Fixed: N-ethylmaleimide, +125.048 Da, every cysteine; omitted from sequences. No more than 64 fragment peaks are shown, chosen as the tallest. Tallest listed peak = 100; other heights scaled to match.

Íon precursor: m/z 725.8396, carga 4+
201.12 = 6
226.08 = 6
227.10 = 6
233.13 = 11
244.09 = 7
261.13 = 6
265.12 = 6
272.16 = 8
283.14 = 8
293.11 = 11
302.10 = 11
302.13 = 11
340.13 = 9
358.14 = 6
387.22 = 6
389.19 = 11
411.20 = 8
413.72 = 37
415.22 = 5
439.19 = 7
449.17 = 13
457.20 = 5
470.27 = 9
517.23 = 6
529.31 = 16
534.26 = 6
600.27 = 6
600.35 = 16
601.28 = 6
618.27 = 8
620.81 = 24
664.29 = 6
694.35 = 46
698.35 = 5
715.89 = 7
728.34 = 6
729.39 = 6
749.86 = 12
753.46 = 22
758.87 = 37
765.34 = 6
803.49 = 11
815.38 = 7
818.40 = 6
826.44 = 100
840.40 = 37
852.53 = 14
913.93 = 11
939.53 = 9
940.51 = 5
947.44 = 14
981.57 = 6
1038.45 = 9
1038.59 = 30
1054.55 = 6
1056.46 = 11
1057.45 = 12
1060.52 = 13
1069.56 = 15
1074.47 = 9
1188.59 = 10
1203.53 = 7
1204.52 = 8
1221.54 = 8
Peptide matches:
1. ENNVTKDDGTFYEFGEDIPEAPERK (0.99)
Monoisotopic mass: 2899.3148 Da | Precursor error: +5.0 ppm | Source protein: Asparagine--tRNA ligase, cytoplasmic (AsnRS, Q9V434) | Organism: Drosophila melanogaster | Observed mass: 2899.329 Da | Residues whose order the peaks leave open: E1-N2, T5-T10, G15-E16, P22-K25
Identified fragments: y4 (529.31) | y5 (600.35) | y6 (729.39) | y7 (826.44) | y7(2+) (413.72) | y8 (939.53) | y8(2+) (470.27) | y9 (1054.55) | y11(2+) (620.81) | y12(2+) (694.35) | y13(2+) (758.87) | y14(2+) (840.40) | y15(2+) (913.93) | y21(3+) (815.38) | b2 (244.09) | b3 (358.14) | b4 (457.20) | b10 (1074.47) | b11 (1221.54) | y13-H2O(2+) (749.86) | b2-H2O (226.08) | b3-H2O (340.13) | b4-H2O (439.19) | b10-H2O (1056.46) | b11-H2O (1203.53) | b11-NH3 (1204.52) | internal VT (201.12) | internal PE (227.10) | internal YE-CO (265.12) | internal YE (293.11) | internal GED (302.10) | internal FGED (449.17) | b10-H2O+i (1057.45)

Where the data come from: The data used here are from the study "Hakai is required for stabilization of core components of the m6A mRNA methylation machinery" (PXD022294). The sample derives from Drosophila melanogaster. The peptides result from digestion with trypsin. Acquisition: HCD on Q Exactive Plus.